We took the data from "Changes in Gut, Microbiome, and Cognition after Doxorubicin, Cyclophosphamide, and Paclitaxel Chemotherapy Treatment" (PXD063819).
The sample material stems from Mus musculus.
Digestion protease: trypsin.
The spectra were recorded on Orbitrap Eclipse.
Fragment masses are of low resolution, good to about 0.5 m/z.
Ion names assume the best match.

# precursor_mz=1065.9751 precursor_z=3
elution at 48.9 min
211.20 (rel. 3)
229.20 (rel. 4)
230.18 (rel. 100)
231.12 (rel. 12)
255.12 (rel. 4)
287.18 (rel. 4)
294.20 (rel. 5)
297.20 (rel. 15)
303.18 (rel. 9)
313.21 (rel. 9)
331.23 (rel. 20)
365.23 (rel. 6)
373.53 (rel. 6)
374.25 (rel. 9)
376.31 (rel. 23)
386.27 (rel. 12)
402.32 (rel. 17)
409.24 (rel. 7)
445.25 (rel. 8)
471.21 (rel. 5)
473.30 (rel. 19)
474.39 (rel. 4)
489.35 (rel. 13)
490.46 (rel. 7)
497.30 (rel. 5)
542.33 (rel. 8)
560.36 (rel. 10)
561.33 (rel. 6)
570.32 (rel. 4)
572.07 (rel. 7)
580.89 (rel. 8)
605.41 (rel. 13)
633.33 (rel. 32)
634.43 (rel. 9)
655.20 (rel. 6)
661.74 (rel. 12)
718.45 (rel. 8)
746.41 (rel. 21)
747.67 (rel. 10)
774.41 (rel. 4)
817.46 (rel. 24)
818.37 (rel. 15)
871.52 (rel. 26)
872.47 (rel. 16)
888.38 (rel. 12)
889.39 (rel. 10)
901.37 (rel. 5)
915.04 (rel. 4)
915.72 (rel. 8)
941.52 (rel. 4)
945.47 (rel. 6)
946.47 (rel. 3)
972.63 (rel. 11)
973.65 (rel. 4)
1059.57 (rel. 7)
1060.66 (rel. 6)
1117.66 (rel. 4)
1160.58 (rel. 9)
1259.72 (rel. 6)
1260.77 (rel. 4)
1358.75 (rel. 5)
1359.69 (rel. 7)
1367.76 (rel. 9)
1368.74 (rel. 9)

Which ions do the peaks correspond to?
303.18  a1
331.23  b1
374.25  a2
376.31  y1
402.32  b2
473.30  b3
474.39  b3 13C
489.35  y2
542.33  y3-H2O
560.36  y3
633.33  b4
634.43  b4 13C
718.45  a5
746.41  b5
774.41  y5
817.46  b6
818.37  b6 13C
871.52  y6
872.47  y6 13C
888.38  b7
915.04  b14²⁺
945.47  b8
946.47  b8 13C
972.63  y7
973.65  y7 13C
1059.57  b9
1060.66  b9 13C
1160.58  b10
1259.72  b11
1260.77  b11 13C
1358.75  b12
1367.76  y11

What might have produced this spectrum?
  (+229.16)-TAAC(+57.02)LAAGNTVVIK(+229.16)PAQVTPLTALK(+229.16) - 99%